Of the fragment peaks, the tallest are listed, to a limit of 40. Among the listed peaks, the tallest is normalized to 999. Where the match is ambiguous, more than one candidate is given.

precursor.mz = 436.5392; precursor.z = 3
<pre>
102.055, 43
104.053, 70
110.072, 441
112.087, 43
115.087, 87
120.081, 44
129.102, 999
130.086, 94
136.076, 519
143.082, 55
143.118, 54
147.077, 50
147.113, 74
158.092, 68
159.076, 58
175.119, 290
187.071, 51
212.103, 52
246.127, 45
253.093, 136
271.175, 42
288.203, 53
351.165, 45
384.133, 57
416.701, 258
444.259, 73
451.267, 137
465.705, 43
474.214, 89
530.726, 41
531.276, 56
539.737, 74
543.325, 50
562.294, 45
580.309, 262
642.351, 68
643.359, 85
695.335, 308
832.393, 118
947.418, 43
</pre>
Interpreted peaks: y1 +R = 175.12; y2 +I = 288.20; y3 +Y = 451.27; y4 +E = 580.31; y5 +D = 695.34; y6 +H = 832.39; y6²⁺ = 416.70; y7 +D = 947.42; y7²⁺ = 474.21; y8²⁺ +M = 539.74; y1-NH3 = 158.09; y2-NH3 = 271.18; y4-H2O = 562.29; y7-NH3²⁺ = 465.71; y8-H2O²⁺ = 530.73; int(DH) = 253.09; int(MDH) = 384.13; immonium E = 102.06; immonium M = 104.05; immonium H = 110.07; immonium R-NH3 = 112.09; immonium Y = 136.08
Best match: TKMDHDEYIR
Confidence: near certain, 99%
Chemical formula: C55H86N16O19S
Monoisotopic mass: 1306.5976 Da
Organism: Neurospora crassa
Order not fixed by the main ion series: T1-K2

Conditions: Source organism: Neurospora crassa. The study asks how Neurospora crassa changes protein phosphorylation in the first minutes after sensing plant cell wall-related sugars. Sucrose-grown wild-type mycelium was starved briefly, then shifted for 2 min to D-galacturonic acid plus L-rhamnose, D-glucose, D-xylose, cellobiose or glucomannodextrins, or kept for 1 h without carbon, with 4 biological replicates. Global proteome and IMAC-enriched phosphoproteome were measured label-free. Sample details: strain: FGSC 2489; genotype: wild type; medium: Vogel's salts, pre-grown on 2% sucrose; treatment: glucomannodextrins; dose: 2 mM; time: 2 minute. Protease used: trypsin. Instrument used: Q Exactive.